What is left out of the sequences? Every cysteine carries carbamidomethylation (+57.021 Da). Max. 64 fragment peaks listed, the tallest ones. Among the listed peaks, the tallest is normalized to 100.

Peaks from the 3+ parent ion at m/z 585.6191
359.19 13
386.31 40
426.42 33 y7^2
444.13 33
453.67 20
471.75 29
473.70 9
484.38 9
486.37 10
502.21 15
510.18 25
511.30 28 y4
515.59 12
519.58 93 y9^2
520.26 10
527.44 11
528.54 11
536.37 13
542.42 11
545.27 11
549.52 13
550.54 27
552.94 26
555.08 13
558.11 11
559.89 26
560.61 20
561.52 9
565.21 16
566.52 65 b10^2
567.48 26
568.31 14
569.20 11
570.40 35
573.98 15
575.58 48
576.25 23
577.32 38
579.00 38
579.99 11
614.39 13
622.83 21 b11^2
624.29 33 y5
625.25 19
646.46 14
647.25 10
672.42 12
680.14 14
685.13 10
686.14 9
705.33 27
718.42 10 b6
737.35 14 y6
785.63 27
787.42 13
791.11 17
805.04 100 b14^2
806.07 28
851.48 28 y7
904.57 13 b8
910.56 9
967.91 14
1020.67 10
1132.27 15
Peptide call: NPDYVESVNLICGFK, probability 0.90
Chemical formula: C78H119N19O25S
Theoretical neutral mass: 1753.8345 Da
Matched intensity: 31%
Bond coverage: 6 of 14
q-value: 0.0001
Stretches of unproven order: N1-E6, S7-V8, C12-F14

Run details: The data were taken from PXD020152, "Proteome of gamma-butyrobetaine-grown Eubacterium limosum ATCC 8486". Origin (species): Eubacterium limosum. The sample: strain: ATCC 8486; genome: CP019962.1; material: cells; treatment: gamma-butyrobetaine as growth substrate; dose: 50 mM; medium: defined anaerobic low salt medium. The enzyme used for digestion was trypsin. Instrument | Orbitrap Fusion. Expect fragment mass errors of up to 0.5 m/z.